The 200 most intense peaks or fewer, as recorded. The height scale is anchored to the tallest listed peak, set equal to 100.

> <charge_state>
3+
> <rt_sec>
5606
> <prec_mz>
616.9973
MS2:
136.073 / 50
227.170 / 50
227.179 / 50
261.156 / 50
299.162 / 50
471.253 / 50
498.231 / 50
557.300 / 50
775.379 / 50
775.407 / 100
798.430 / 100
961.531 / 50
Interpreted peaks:
* 261.156 = y(2)
* 775.407 = y(7)
* 227.179 = b(2)
* 798.430 = b(7)
Best candidate: LLVDLEDYLNDTLANK 90%
Chemical formula: C82H133N19O29 | Theoretical neutral mass: 1847.9517 Da | Precursor error: +9.9 ppm | Source protein: Eukaryotic translation initiation factor 3 subunit C (CHLRE_04g217550v5, A0A2K3DTD5) | Species: Chlamydomonas reinhardtii

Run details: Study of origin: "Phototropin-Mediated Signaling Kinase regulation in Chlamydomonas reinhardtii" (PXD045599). Biological source: Chlamydomonas reinhardtii. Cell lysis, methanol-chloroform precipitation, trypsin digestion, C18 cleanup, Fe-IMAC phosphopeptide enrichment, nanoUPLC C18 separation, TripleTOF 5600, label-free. Digestion protease: trypsin. Tandem mass spectra were obtained on TripleTOF 5600.